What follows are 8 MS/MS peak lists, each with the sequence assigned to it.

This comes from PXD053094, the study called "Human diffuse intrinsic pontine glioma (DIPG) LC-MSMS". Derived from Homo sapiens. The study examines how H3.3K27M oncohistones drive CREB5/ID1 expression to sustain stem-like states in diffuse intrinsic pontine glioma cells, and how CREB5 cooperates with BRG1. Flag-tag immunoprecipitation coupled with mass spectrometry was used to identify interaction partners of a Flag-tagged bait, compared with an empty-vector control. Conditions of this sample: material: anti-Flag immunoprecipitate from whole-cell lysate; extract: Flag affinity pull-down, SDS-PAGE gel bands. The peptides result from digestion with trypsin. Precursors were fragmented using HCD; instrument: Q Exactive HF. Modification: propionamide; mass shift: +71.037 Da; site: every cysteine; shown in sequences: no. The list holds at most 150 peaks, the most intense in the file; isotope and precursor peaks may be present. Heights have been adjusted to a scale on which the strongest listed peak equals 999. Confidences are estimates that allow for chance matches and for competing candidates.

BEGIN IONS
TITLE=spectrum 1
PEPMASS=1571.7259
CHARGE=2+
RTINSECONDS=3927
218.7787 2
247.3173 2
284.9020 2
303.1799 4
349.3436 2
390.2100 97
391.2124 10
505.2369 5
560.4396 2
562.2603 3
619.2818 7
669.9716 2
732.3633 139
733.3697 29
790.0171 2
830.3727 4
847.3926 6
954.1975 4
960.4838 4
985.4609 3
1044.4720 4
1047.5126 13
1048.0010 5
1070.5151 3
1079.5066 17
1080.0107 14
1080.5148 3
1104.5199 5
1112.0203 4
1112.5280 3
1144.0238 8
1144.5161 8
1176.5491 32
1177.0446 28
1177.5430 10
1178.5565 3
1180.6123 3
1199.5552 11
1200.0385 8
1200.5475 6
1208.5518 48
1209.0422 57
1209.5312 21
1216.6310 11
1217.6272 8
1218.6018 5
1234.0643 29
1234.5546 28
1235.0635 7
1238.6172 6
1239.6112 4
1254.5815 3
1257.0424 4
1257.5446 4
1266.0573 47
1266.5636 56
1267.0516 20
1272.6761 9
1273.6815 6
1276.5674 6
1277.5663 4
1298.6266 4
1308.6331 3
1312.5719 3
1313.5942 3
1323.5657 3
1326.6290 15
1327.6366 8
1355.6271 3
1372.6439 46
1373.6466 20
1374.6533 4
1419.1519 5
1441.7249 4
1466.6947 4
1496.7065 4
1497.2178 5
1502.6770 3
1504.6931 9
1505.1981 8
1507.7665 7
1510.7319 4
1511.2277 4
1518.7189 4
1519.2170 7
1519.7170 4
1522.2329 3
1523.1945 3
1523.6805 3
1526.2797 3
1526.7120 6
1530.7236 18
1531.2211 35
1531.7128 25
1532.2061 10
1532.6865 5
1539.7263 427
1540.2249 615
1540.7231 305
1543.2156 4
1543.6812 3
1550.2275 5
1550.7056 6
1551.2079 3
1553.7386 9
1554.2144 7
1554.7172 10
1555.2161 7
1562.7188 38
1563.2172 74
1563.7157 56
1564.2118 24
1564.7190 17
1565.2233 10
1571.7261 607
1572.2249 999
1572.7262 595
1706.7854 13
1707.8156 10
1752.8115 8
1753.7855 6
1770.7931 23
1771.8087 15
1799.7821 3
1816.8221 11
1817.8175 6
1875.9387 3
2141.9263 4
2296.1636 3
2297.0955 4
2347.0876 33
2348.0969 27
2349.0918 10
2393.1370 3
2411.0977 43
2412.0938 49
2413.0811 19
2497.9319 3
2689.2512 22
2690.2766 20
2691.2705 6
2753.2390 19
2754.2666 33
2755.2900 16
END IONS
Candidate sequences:
1. LQAALDDEEAGGRPAM[+15.9949]EPGNGSLDLGGDSAGR, 0.90
Fragment assignments:
303.1799 → y3
390.2100 → y4
391.2124 → y4+i
505.2369 → y5
562.2603 → y6
619.2818 → y7
732.3633 → y8
733.3697 → y8+i
830.3727 → y9-17
847.3926 → y9
960.4838 → y10
985.4609 → b9
1047.5126 → y11
1079.5066 → y23(2+)
1080.0107 → y23(2+)+i
1080.5148 → y23(2+)+2i
1104.5199 → y12
1112.0203 → y24-64(2+)
1112.5280 → y24-64(2+)+i
1144.0238 → y24(2+)
1144.5161 → y24(2+)+i
1176.5491 → y25-64(2+)
1177.0446 → y25-64(2+)+i
1177.5430 → y25-64(2+)+2i
1199.5552 → y25-18(2+)
1200.0385 → y25-17(2+)
1200.5475 → y25-17(2+)+i
1208.5518 → y25(2+)
1234.0643 → y26-64(2+)
1257.0424 → y26-18(2+)
1257.5446 → y26-18(2+)+i
1266.0573 → y26(2+)
1266.5636 → y26(2+)+i
1308.6331 → b13-18
1323.5657 → y27(2+)
1326.6290 → b13
1327.6366 → b13+i
1355.6271 → y15-17
1372.6439 → y15
1373.6466 → y15+i
1374.6533 → y15+2i
1539.7263 → parent-64(2+)
1540.2249 → parent-64(2+)+i
1540.7231 → parent-64(2+)+2i
1562.7188 → parent-18(2+)
1563.2172 → parent-18(2+)+i
1563.7157 → parent-18(2+)+2i
1564.2118 → parent-18(2+)+3i
1571.7261 → parent(2+)
1572.2249 → parent(2+)+i
1572.7262 → parent(2+)+2i
1752.8115 → b17-18
1753.7855 → b17-17
1770.7931 → b17
1771.8087 → b17+i
1799.7821 → y19-17
1816.8221 → y19
1817.8175 → y19+i
2347.0876 → b24-64
2348.0969 → b24-64+i
2349.0918 → b24-64+2i
2411.0977 → b24
2412.0938 → b24+i
2413.0811 → b24+2i
2689.2512 → b28-64
2690.2766 → b28-64+i
2691.2705 → b28-64+2i
2753.2390 → b28

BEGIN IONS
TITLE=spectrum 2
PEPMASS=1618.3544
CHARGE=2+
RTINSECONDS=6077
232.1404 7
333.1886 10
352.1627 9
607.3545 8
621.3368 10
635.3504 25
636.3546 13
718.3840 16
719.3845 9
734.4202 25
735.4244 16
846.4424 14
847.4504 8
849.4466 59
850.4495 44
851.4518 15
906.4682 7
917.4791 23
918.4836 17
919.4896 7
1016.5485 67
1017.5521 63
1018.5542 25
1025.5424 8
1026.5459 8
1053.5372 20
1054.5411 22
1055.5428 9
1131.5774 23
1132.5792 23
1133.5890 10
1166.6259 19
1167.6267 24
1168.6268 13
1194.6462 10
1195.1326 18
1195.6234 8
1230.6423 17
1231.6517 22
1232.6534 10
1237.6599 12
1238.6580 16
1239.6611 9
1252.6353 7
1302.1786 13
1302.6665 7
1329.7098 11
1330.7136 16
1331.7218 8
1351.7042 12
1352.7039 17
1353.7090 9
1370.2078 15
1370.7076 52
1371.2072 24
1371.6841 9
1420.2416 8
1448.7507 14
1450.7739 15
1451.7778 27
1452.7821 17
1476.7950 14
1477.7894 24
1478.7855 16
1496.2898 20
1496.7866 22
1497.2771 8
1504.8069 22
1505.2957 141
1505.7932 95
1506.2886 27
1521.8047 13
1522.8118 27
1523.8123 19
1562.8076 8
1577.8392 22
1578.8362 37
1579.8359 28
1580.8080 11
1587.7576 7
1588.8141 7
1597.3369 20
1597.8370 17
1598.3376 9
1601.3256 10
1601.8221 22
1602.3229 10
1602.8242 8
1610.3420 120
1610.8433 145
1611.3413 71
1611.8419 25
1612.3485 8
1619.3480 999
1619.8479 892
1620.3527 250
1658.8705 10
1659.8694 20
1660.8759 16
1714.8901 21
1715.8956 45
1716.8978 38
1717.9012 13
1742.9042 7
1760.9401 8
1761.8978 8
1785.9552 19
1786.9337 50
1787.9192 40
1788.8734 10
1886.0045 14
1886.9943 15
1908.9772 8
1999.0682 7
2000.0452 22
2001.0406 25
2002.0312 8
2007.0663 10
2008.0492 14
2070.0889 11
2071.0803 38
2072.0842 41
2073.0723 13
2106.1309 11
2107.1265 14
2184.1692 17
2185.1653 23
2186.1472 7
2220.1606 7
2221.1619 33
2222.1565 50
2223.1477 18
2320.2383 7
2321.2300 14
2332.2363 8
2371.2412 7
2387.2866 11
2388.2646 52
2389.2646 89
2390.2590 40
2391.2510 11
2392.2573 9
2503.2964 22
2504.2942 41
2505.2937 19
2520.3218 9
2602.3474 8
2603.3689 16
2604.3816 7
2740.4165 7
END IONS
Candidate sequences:
1. IDLGVHVDGFIANVAHTFVVDVAQGTQVTGR, 0.99
Fragment assignments:
232.1404 → y2
333.1886 → y3
352.1627 → HVD internal
607.3545 → a6
635.3504 → b6
636.3546 → b6+i
718.3840 → y7
719.3845 → y7+i
734.4202 → b7
735.4244 → b7+i
846.4424 → y8
847.4504 → y8+i
849.4466 → b8
850.4495 → b8+i
851.4518 → b8+2i
906.4682 → b9
917.4791 → y9
918.4836 → y9+i
919.4896 → y9+2i
1016.5485 → y10
1017.5521 → y10+i
1018.5542 → y10+2i
1025.5424 → a10
1026.5459 → y20-18(2+)
1053.5372 → b10
1054.5411 → b10+i
1055.5428 → b10+2i
1131.5774 → y11
1132.5792 → y11+i
1133.5890 → y11+2i
1166.6259 → b11
1167.6267 → b11+i
1168.6268 → b11+2i
1230.6423 → y12
1231.6517 → y12+i
1232.6534 → y12+2i
1237.6599 → b12
1238.6580 → b12+i
1239.6611 → b12+2i
1329.7098 → y13
1330.7136 → y13+i
1331.7218 → y13+2i
1351.7042 → b13
1352.7039 → b13+i
1353.7090 → b13+2i
1450.7739 → b14
1476.7950 → y14
1477.7894 → y14+i
1478.7855 → y14+2i
1521.8047 → b15
1577.8392 → y15
1578.8362 → y15+i
1579.8359 → y15+2i
1658.8705 → b16
1714.8901 → y16
1742.9042 → b17-17
2070.0889 → y20
2220.1606 → b21

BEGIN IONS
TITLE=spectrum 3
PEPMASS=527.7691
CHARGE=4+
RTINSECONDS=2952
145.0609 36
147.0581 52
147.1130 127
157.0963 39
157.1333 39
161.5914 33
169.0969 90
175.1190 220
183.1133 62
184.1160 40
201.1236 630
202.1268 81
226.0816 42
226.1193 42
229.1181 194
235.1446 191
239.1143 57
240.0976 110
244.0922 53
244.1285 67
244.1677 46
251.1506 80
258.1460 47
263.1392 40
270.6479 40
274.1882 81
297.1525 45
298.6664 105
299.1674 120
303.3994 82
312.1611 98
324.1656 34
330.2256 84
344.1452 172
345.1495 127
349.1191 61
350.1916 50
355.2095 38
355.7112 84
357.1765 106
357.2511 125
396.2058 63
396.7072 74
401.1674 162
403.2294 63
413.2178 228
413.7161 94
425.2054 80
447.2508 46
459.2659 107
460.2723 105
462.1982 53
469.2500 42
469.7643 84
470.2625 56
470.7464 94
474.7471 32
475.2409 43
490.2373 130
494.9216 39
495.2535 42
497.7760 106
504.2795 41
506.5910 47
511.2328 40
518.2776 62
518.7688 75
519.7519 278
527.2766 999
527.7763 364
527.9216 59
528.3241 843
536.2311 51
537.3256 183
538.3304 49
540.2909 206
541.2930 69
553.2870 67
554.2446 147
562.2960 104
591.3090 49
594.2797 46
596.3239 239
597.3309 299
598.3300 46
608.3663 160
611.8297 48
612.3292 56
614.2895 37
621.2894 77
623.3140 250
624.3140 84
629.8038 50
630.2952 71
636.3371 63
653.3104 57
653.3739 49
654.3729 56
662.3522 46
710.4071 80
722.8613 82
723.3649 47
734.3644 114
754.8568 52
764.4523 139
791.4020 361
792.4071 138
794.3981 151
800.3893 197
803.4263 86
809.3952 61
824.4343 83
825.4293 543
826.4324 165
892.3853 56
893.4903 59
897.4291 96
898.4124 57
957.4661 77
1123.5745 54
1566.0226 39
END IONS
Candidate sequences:
1. SSCLPAQQVETEGVAPHKR, 0.90
Fragment assignments:
175.1190 → y1
349.1191 → b3
447.2508 → y8(2+)
462.1982 → b4
497.7760 → y9(2+)
537.3256 → y4
538.3304 → y4+i
553.2870 → y10-18(2+)
562.2960 → y10(2+)
608.3663 → y5
611.8297 → y11(2+)
612.3292 → y11(2+)+i
630.2952 → b6
764.4523 → y7
893.4903 → y8
1123.5745 → y10

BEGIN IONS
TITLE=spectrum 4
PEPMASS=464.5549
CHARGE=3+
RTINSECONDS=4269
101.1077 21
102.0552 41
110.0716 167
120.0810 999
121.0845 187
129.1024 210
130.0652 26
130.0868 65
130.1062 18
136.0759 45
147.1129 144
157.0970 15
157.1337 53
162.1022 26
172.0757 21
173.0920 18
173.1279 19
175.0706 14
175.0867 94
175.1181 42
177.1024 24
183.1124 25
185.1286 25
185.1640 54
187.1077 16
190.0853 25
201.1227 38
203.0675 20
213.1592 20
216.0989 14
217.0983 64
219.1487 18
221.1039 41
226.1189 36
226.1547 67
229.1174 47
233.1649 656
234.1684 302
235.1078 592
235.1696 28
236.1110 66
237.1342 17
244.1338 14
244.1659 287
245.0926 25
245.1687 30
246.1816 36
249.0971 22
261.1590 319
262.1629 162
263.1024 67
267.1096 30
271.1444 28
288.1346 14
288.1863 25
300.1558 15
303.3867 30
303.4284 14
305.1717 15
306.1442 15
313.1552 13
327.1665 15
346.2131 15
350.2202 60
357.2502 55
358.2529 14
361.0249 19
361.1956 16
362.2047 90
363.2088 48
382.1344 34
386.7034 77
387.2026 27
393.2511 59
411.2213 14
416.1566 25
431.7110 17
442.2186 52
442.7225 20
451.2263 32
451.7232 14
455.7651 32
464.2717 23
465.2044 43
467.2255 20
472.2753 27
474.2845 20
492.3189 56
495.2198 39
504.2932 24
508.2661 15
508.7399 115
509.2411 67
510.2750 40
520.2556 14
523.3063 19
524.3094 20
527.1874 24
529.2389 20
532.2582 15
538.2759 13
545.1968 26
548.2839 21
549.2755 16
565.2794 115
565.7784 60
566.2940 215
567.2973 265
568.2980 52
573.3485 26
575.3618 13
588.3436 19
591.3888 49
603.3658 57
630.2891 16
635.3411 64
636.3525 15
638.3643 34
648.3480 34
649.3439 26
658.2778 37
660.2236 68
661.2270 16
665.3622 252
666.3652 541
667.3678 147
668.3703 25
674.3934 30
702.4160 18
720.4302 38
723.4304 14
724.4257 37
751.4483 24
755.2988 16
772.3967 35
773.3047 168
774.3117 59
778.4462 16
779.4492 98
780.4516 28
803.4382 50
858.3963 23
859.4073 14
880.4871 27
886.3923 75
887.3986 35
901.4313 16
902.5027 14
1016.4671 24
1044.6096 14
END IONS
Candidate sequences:
1. DFLDEHYDIPK, 0.99
Fragment assignments:
101.1077 → Imm-K
102.0552 → Imm-E
110.0716 → Imm-H
120.0810 → Imm-F
121.0845 → Imm-F+i
129.1024 → y1-18
130.0868 → y1-17
130.1062 → y1-18+i
136.0759 → Imm-Y
147.1129 → y1
226.1547 → y2-18
235.1078 → a2
236.1110 → a2+i
244.1659 → y2
245.0926 → b2-18
245.1687 → y2+i
263.1024 → b2
357.2502 → y3
358.2529 → y3+i
382.1344 → DEH internal
386.7034 → y6(2+)
387.2026 → y6(2+)+i
416.1566 → HYD internal
442.2186 → y7-18(2+)
442.7225 → y7-18(2+)+i
451.2263 → y7(2+)
472.2753 → y4
495.2198 → LDEH internal
508.7399 → y8(2+)
509.2411 → y8(2+)+i
529.2389 → HYDI internal
545.1968 → DEHY internal
565.2794 → y9(2+)
565.7784 → y9(2+)+i
635.3411 → y5
772.3967 → y6
1016.4671 → y8

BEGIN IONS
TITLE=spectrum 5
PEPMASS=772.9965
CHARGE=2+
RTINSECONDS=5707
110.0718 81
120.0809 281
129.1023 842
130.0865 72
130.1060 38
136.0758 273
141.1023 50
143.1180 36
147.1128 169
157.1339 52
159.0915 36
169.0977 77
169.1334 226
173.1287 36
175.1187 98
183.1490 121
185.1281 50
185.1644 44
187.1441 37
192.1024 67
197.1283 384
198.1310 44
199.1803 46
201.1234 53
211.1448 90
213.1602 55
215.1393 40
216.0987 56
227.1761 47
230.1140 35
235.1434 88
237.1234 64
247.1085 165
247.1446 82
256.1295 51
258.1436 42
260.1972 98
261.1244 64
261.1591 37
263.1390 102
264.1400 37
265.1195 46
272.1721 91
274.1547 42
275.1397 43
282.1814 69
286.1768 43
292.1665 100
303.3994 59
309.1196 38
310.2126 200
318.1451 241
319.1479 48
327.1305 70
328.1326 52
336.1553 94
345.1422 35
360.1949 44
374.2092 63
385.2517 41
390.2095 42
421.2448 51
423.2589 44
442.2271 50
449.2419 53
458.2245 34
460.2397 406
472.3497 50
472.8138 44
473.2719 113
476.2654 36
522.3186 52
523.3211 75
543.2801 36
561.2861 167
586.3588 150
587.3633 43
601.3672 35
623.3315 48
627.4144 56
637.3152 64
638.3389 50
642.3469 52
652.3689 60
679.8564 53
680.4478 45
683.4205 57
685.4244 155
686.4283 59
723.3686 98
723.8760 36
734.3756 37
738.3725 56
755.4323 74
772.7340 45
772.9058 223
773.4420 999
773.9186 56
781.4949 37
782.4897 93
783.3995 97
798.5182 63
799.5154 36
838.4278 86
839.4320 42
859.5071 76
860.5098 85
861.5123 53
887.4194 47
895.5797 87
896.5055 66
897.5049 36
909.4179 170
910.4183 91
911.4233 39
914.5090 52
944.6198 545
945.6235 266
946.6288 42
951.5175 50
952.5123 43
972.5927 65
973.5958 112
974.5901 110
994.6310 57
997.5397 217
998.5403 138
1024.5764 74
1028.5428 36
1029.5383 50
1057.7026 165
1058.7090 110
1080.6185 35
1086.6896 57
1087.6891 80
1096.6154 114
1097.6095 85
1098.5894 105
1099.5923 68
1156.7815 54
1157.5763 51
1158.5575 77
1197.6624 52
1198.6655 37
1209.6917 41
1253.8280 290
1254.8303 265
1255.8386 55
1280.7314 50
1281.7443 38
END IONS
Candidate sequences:
1. KYPVLPYLVLVLK, 0.99
Fragment assignments:
129.1023 → y1-18
130.0865 → y1-17
130.1060 → y1-18+i
136.0758 → Imm-Y
147.1128 → y1
260.1972 → y2
274.1547 → b2-18
275.1397 → b2-17
292.1665 → b2
472.3497 → y4
472.8138 → y8(2+)
601.3672 → b5
627.4144 → y11(2+)
944.6198 → y8
945.6235 → y8+i
946.6288 → y8+2i
1057.7026 → y9
1058.7090 → y9+i
1156.7815 → y10
1253.8280 → y11
1254.8303 → y11+i
1255.8386 → y11+2i

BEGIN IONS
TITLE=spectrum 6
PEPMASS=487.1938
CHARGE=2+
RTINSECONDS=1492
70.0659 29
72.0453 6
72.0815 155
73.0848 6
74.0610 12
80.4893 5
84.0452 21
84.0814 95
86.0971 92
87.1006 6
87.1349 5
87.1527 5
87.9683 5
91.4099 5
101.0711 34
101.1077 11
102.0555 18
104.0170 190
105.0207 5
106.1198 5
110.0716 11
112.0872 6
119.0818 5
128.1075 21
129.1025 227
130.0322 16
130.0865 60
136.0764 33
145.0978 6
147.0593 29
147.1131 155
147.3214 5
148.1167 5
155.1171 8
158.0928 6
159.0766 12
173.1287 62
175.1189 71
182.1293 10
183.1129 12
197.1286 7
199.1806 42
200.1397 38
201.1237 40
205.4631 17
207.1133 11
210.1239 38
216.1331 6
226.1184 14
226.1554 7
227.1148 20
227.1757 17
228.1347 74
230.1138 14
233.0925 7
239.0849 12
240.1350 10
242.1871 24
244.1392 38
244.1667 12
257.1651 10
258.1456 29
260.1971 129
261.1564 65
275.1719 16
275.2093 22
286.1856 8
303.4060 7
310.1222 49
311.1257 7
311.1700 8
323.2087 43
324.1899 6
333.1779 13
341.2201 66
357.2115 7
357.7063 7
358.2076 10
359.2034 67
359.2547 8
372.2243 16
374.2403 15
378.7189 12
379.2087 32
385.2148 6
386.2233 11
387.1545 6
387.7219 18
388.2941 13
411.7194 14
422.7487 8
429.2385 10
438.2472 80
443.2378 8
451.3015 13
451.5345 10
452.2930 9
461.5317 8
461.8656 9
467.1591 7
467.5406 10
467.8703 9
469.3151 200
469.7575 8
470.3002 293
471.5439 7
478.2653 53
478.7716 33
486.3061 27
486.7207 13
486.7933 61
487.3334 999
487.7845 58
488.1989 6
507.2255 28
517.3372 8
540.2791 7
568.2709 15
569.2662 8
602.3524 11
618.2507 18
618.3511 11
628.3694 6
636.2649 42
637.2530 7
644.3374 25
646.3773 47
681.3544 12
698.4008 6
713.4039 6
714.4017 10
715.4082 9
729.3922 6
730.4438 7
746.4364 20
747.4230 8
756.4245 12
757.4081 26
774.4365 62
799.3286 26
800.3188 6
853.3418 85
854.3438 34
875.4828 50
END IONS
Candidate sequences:
1. CYECGEK, 0.90
Fragment assignments:
84.0452 → Imm-E-18
84.0814 → Imm-K-17
101.1077 → Imm-K
102.0555 → Imm-E
129.1025 → y1-18
130.0865 → y1-17
136.0764 → Imm-Y
147.0593 → a1
147.1131 → y1
148.1167 → y1+i
258.1456 → y2-18
310.1222 → a2
311.1257 → a2+i
333.1779 → y3
467.1591 → b3
507.2255 → y4
618.2507 → y5-18
636.2649 → y5
799.3286 → y6

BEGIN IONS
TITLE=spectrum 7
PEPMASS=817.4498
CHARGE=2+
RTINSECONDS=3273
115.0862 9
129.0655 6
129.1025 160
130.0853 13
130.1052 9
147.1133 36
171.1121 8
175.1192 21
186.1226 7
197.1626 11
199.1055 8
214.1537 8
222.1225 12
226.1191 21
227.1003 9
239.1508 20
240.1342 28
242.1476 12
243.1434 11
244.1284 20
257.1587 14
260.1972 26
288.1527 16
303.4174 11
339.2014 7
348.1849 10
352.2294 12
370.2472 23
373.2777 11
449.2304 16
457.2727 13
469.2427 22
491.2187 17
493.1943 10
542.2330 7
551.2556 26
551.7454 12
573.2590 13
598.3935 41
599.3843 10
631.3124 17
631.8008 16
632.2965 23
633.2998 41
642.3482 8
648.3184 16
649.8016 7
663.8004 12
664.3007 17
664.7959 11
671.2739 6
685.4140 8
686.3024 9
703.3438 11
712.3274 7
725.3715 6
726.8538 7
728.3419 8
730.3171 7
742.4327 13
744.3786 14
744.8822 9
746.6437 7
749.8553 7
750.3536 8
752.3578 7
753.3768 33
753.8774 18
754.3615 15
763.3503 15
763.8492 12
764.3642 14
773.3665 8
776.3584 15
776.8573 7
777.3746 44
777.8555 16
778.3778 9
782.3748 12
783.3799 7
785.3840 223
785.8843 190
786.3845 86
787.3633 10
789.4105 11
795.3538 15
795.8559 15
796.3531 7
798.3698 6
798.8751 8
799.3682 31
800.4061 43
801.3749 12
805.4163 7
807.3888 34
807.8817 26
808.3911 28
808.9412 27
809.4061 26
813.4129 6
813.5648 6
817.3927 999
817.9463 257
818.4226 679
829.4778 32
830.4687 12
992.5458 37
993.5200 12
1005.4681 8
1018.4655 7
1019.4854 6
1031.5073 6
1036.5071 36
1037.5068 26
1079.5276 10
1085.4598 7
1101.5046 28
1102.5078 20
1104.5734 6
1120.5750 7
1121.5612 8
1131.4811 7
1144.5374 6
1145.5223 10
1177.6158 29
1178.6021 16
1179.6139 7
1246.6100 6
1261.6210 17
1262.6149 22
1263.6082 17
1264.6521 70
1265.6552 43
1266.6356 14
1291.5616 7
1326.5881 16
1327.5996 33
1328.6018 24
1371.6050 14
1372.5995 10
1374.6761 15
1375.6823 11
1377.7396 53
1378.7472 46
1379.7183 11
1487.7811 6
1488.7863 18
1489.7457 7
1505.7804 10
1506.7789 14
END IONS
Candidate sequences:
1. KQISGQYSGSPQLLK, 0.99
Fragment assignments:
129.1025 → y1-18
130.0853 → y1-17
130.1052 → y1-18+i
147.1133 → y1
239.1508 → b2-18
240.1342 → b2-17
257.1587 → b2
260.1972 → y2
339.2014 → PQL internal
352.2294 → b3-18
370.2472 → b3
373.2777 → y3
457.2727 → b4
598.3935 → y5
631.3124 → b12(2+)
642.3482 → b6
685.4140 → y6
742.4327 → y7
805.4163 → b7
808.9412 → parent-17(2+)
829.4778 → y8
992.5458 → y9
1019.4854 → b10-17
1036.5071 → b10
1037.5068 → b10+i
1177.6158 → y11
1261.6210 → b12
1262.6149 → b12+i
1263.6082 → b12+2i
1264.6521 → y12
1265.6552 → y12+i
1374.6761 → b13
1375.6823 → b13+i
1377.7396 → y13
1378.7472 → y13+i
1487.7811 → b14
1488.7863 → y14-17
1505.7804 → y14
1506.7789 → y14+i

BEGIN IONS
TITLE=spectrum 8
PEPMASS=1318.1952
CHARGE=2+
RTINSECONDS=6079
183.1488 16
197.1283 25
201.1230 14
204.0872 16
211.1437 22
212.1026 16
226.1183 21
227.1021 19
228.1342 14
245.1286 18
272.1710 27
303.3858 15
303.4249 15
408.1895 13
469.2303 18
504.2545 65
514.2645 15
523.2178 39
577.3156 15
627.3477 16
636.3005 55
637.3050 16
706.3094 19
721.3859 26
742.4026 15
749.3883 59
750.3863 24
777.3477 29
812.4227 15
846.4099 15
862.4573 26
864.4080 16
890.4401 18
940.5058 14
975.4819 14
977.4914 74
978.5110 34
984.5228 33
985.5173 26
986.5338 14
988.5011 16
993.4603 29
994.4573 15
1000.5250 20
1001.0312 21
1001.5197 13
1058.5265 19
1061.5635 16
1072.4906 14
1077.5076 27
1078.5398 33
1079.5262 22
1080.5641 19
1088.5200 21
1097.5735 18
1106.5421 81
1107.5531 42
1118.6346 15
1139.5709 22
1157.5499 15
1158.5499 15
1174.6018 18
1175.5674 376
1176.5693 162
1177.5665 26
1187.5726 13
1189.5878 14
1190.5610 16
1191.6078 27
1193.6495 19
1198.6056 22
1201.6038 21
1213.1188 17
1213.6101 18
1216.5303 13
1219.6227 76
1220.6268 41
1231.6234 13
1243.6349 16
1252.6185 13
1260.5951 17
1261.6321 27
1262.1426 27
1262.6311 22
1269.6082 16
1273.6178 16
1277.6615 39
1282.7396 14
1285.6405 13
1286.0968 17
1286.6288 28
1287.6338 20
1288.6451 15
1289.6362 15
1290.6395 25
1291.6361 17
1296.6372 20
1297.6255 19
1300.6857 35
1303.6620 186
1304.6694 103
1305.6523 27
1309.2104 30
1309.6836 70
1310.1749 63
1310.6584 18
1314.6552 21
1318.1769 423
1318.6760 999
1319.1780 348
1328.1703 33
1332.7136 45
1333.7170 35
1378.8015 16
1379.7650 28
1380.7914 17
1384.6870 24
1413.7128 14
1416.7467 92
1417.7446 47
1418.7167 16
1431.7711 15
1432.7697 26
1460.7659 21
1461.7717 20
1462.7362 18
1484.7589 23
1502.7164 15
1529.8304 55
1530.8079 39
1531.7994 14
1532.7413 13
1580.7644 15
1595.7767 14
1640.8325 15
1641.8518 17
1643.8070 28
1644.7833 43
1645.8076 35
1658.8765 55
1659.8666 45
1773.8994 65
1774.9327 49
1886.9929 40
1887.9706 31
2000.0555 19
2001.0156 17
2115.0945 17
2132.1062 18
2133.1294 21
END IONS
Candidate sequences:
1. LPFYDLLDELIKPTSLASDNSQR, 0.99
Fragment assignments:
183.1488 → a2
201.1230 → SL internal
211.1437 → b2
245.1286 → PF internal
408.1895 → PFY internal
504.2545 → y4
523.2178 → PFYD internal
636.3005 → b5
637.3050 → b5+i
706.3094 → y6
749.3883 → b6
750.3863 → b6+i
777.3477 → y7
862.4573 → b7
890.4401 → y8
977.4914 → b8
1000.5250 → y18(2+)
1001.0312 → y18(2+)+i
1078.5398 → a9
1088.5200 → b9-18
1106.5421 → b9
1107.5531 → b9+i
1139.5709 → y20(2+)
1157.5499 → y11-18
1158.5499 → y11-17
1175.5674 → y11
1176.5693 → y11+i
1177.5665 → y11+2i
1201.6038 → b10-18
1213.1188 → y21(2+)
1213.6101 → y21(2+)+i
1219.6227 → b10
1220.6268 → b10+i
1252.6185 → y22-18(2+)
1261.6321 → y22(2+)
1262.1426 → y22(2+)+i
1285.6405 → y12-18
1286.6288 → y12-17
1287.6338 → y12-17+i
1288.6451 → y12-17+2i
1303.6620 → y12
1304.6694 → y12+i
1309.6836 → parent-17(2+)
1310.1749 → parent-17(2+)+i
1318.1769 → parent(2+)
1318.6760 → parent(2+)+i
1319.1780 → parent(2+)+2i
1332.7136 → b11
1333.7170 → b11+i
1416.7467 → y13
1417.7446 → y13+i
1529.8304 → y14
1640.8325 → y15-18
1641.8518 → b14-17
1658.8765 → b14
1659.8666 → b14+i
1773.8994 → y16
1886.9929 → y17
2000.0555 → y18
2115.0945 → y19
2132.1062 → b19